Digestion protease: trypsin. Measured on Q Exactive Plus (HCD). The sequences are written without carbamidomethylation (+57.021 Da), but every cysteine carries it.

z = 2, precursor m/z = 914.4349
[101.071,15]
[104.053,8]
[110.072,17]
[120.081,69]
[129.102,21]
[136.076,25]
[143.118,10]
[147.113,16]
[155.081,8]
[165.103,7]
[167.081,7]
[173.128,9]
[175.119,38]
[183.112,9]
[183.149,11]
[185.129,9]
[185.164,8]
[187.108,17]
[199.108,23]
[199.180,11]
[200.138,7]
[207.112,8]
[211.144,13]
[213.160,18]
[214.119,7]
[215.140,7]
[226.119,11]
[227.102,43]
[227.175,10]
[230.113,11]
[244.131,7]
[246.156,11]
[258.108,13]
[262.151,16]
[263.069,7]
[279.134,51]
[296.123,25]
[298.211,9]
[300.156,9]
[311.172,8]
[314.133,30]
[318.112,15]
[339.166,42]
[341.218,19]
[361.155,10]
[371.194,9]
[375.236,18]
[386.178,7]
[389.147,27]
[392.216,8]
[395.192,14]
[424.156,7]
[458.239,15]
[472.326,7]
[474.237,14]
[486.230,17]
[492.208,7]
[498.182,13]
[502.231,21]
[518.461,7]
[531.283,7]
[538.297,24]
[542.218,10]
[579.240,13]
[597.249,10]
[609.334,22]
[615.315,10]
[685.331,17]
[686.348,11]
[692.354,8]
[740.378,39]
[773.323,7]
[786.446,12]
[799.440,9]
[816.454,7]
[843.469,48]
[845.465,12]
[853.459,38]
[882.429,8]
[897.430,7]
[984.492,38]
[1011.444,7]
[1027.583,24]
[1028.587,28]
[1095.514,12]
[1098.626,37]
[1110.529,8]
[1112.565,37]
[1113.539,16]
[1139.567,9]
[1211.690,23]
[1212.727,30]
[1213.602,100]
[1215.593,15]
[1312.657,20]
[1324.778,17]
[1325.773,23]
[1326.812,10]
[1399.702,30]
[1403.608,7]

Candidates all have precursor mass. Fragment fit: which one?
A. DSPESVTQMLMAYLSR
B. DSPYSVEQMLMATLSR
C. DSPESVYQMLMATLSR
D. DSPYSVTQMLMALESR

A
Number of matched b and y ions: 12 for A, 3 for B, 6 for C and 2 for D.

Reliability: secure, 99%
Peak assignments:
101.07  imm. Q
104.05  imm. M
136.08  imm. Y
175.12  y1+
262.15  y2+
296.12  internal SPE-H2O
314.13  internal SPE
361.16  internal TQM
375.24  y3+
474.24  internal TQML
498.18  b5-H2O+
538.30  y4+
597.25  b6-H2O+
609.33  y5+
740.38  y6+
853.46  y7+
984.49  y8+
1112.57  y9+
1213.60  y10+
1312.66  y11+
1399.70  y12+